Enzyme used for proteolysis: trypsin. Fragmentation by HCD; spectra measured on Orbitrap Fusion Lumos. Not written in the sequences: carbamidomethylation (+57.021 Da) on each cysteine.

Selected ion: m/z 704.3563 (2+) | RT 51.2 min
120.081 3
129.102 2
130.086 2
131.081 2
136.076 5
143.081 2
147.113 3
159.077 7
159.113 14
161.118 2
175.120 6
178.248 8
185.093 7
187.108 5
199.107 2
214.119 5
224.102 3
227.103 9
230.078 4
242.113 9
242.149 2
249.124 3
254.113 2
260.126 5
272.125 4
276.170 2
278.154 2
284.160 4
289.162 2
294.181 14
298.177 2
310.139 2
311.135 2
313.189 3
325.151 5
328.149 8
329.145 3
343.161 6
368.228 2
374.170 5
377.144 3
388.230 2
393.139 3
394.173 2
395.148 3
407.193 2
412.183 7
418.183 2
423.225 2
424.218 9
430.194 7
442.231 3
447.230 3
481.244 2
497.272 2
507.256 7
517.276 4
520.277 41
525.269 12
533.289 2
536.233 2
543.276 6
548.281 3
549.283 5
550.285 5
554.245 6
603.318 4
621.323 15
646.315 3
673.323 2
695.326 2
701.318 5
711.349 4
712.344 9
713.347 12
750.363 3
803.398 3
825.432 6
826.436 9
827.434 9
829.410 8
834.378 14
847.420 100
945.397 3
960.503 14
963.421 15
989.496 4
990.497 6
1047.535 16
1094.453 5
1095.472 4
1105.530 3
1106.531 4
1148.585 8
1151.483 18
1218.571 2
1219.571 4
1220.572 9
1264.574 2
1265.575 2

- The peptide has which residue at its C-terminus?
  Residue: lysine (K).

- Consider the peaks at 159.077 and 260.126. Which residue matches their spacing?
  A residue mass of 101.048, that of threonine (T), matches the observed gap of 101.049.

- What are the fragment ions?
  y1 +K	147.113
y2 +F	294.181
y3 +E	423.225
y4 +P	520.277
y5 +T	621.323
y6 +E	750.363
y7 +P	847.420
y7^2	424.218
y8 +L	960.503
y9 +S	1047.535
y10 +T	1148.585
b2 +TG	159.077
b3 +T	260.126
y1-H2O	129.102
y1-NH3	130.086
y2-H2O	276.170
y5-H2O	603.318
y7-H2O	829.410
b3-H2O	242.113
b4-H2O	343.161
b5-H2O	430.194
b6-H2O	543.276
a2	131.081
int TP	199.107
int PE	227.103
int SLP	298.177
int PET-H2O	310.139
int PET	328.149
int PEF	374.170
int PETPE	554.245
int PETPEF	701.318
Imm-F	120.081

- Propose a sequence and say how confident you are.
  TGTTSLPETPEFK
Confidence in the match: 0.99
Another precursor seems to contribute: AALGMEMGEEVNR (2+), giving b2 143.081, y1 175.120, y2 289.162, b4 313.189, y3 388.230, y4 517.276, y5 646.315, y7 834.378, y8 963.421, y10 1151.483, y11 1264.574